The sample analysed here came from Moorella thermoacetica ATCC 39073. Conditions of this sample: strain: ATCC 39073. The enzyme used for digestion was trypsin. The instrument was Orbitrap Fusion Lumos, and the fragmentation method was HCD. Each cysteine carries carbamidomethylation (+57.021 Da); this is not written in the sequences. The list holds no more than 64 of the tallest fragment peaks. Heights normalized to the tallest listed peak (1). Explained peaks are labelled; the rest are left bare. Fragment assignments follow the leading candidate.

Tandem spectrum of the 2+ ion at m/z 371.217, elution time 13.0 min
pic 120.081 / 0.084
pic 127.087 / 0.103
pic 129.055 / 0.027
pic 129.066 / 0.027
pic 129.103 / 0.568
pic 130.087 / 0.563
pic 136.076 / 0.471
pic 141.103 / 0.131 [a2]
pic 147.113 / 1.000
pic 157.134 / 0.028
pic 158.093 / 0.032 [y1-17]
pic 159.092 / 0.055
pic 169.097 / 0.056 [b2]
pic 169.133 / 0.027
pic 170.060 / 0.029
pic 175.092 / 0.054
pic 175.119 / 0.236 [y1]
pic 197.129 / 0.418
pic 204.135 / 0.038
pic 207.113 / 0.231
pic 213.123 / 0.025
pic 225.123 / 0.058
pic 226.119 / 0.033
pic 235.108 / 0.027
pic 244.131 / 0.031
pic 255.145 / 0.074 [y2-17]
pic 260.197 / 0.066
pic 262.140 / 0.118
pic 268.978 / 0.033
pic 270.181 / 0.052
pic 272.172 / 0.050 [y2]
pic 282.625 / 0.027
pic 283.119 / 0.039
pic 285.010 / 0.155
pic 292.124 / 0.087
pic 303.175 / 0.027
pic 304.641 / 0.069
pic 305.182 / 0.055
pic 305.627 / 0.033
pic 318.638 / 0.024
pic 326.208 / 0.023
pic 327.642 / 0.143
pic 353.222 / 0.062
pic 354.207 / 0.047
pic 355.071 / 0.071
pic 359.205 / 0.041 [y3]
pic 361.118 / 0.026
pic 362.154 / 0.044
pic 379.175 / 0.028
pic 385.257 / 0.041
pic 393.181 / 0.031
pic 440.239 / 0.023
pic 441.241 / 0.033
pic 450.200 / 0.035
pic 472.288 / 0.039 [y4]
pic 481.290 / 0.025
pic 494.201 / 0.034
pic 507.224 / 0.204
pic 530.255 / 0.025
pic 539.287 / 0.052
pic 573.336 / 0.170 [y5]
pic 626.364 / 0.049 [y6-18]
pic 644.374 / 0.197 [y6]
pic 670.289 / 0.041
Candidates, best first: {"PATLSPR": "99%"}
Modifications: none; Molecular formula: C32H56N10O10; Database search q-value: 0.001; Observed mass: 740.419 Da; Order not shown by the fragments: none